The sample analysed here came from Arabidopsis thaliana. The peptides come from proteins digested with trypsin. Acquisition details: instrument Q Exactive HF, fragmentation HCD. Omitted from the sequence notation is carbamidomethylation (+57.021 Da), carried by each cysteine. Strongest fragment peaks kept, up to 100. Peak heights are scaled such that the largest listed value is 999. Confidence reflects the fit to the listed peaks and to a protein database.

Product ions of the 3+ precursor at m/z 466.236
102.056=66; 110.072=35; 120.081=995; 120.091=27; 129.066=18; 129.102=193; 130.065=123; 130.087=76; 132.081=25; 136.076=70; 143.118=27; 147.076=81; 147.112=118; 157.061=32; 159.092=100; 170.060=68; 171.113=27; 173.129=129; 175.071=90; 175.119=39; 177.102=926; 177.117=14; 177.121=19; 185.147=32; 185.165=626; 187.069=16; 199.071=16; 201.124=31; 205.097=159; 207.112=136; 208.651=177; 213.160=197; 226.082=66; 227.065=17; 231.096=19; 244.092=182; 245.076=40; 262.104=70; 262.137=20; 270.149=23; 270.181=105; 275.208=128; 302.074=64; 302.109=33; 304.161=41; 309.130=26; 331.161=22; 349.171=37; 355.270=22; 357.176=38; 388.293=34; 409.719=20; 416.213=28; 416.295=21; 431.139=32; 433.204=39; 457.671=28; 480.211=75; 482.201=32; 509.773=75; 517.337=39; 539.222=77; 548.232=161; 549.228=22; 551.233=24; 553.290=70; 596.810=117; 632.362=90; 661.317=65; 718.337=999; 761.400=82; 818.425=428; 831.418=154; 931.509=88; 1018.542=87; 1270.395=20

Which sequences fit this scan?
GFSSSLGEDEIKK
Est. probability: 0.99

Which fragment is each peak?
[(102.06, "imm(E)"), (120.08, "imm(F)"), (129.10, "y1-18"), (130.09, "y1-17"), (143.12, "int(LG-28)"), (147.08, "int(SS-28)"), (147.11, "y1"), (157.06, "int(SS-18)"), (171.11, "int(LG)"), (173.13, "int(SL-28)"), (175.07, "int(SS)"), (177.10, "a2"), (187.07, "int(GE)"), (201.12, "int(SL)"), (205.10, "b2"), (227.07, "int(ED-18)"), (244.09, "int(SSS-18)"), (245.08, "int(ED)"), (262.10, "int(SSS)"), (275.21, "y2"), (388.29, "y3"), (409.72, "y7^2"), (431.14, "int(GEDE)"), (509.77, "y9^2"), (517.34, "y4"), (553.29, "y10^2"), (596.81, "y11^2"), (632.36, "y5"), (761.40, "y6"), (818.43, "y7"), (931.51, "y8"), (1018.54, "y9")]

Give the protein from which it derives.
Nucleolin 2 (NUCL2, Q1PEP5), residues 485 to 497; number of other genes with the same peptide: 3.

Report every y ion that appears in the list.
y1, y2, y3, y4, y5, y6, y7, y8, y9, y10 and y11.

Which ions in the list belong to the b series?
b2.

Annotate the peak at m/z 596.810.
The peak at m/z 596.810 comes from y11^2, that is, the last 11 residues (SSSLGEDEIKK), charge 2+.